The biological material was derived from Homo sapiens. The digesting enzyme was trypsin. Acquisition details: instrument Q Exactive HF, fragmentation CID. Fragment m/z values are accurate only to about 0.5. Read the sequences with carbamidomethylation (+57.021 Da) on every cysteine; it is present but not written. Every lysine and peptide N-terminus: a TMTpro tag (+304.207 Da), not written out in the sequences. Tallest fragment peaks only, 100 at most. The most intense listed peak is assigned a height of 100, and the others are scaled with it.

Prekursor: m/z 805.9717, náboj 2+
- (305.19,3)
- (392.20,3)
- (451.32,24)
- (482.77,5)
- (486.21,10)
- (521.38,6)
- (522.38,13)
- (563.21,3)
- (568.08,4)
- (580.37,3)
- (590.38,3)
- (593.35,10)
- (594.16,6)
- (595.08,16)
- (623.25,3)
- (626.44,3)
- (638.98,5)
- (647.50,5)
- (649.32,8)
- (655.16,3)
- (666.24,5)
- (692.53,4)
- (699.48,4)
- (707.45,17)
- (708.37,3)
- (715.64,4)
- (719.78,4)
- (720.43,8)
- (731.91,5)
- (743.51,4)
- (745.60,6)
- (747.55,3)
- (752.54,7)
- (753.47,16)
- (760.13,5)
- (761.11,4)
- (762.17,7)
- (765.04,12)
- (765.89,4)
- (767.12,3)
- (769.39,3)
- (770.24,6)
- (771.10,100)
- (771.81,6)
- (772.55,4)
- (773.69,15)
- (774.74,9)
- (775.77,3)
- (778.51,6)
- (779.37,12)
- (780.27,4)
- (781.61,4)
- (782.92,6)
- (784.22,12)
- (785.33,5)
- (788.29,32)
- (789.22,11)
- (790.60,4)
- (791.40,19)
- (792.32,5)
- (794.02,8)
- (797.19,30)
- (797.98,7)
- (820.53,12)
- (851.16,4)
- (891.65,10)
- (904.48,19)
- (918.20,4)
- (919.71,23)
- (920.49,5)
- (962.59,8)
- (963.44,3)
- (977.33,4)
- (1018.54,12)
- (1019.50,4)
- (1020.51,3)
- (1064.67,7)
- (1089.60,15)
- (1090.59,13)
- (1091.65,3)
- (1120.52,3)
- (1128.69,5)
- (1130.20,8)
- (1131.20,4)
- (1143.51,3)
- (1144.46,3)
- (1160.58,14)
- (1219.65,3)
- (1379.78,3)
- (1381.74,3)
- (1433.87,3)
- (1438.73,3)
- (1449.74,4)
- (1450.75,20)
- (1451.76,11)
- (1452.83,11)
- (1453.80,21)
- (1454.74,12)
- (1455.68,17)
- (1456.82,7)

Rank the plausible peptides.
1) SEQAALNAAK (near certain)

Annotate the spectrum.
b_1 (392.20), y_1 (451.32), b_2 (521.38), y_2 (522.38), y_3 (593.35), b_3 (649.32), y_4 (707.45), y_4 iso1 (708.37), b_4 (720.43), b_5 (791.40), b_5 iso1 (792.32), precursor-H2O^2 (797.19), y_5 (820.53), y_6 (891.65), b_6 (904.48), y_7 (962.59), y_7 iso1 (963.44), b_7 (1018.54), b_7 iso1 (1019.50), b_8 (1089.60), b_9-NH3 (1143.51), b_9 (1160.58), y_9 (1219.65)

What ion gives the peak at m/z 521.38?
The peak at m/z 521.38 comes from b_2, that is, the first 2 residues (SE), charge 1+.